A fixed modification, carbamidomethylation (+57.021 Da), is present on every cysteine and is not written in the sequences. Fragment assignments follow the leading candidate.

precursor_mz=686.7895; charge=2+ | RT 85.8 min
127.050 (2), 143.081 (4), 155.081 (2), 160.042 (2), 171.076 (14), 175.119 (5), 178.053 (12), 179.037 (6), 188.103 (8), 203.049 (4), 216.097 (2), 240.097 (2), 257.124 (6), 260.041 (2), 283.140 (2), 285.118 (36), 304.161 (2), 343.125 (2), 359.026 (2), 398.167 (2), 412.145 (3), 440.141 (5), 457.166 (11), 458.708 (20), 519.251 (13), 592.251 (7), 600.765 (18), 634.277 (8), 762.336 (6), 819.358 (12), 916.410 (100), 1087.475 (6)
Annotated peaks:
y(8): 916.410
internal P(ox)GN: 285.118
y(8)^2: 458.708
y(11)^2: 600.765
internal P(ox)G: 171.076
y(4): 519.251
y(7): 819.358
b(5): 457.166
y(5): 634.277
internal SQ-CO: 188.103
y(11)-NH3^2: 592.251
y(10): 1087.475
y(6): 762.336
b(5)-NH3: 440.141
y(1): 175.119
internal P(ox)G-CO: 143.081
internal PGQD: 398.167
y(2): 304.161
internal SQ: 216.097
internal PG: 155.081
internal PGQ: 283.140
b(4): 343.125
Proposed sequence: GDP(ox)GNPGQDSQER, probability 0.90
Elemental formula: C52H81N19O25
Theoretical neutral mass: 1371.5651 Da
Precursor error: -0.5 ppm
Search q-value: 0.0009
Protein match: Collagen alpha-3(VI) chain (COL6A3, P12111)
Observed mass: 1371.564 Da

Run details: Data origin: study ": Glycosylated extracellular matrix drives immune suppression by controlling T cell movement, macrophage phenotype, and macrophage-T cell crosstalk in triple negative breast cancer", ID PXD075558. Organism of origin: Homo sapiens. Digestion protease: trypsin. What were the spectra measured on? Q Exactive.